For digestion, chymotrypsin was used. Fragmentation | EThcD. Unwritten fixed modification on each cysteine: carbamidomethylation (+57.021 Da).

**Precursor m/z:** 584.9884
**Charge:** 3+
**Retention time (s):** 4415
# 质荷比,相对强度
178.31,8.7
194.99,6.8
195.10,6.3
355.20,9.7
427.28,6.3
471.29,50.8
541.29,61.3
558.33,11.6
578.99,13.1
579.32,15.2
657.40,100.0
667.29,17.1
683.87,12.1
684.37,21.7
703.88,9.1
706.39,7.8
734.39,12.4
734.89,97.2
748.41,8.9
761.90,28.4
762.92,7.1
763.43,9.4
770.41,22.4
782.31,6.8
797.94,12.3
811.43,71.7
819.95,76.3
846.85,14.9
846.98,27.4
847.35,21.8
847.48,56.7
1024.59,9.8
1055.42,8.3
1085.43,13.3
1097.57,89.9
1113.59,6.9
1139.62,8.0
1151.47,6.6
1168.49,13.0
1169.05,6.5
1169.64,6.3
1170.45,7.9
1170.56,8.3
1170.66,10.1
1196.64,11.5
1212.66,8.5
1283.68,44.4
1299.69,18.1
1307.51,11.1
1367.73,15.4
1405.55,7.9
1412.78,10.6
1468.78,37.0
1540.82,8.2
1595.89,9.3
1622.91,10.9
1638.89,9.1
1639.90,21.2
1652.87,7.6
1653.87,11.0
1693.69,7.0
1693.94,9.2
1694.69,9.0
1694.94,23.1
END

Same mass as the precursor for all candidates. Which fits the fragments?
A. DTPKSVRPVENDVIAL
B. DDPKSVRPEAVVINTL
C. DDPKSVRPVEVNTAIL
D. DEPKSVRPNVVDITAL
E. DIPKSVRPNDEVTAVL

E fits best. The b, y, c and z ions that match come to 3 for A, 4 for B, 3 for C, 4 for D and 22 for E.

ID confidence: firm, 99%
Assignments: y(10) (1113.59) | y(11) (1212.66) | y(12) (1299.69) | y(14)++ (762.92) | z(10) (1097.57) | z(11) (1196.64) | z(12) (1283.68) | z(13)++ (706.39) | b(14)++ (761.90) | b(15)++ (811.43) | c(4) (471.29) | c(5) (558.33) | c(6) (657.40) | c(9) (1024.59) | c(10) (1139.62) | c(12) (1367.73) | c(12)++ (684.37) | c(13) (1468.78) | c(13)++ (734.89) | c(14)++ (770.41) | c(15) (1638.89) | c(15)++ (819.95) | z(13)+H (1412.78) | z(15)+H (1622.91) | prec-H2O+++ (578.99) | prec-H2O+++ isotope (579.32) | y(14)++ isotope (763.43)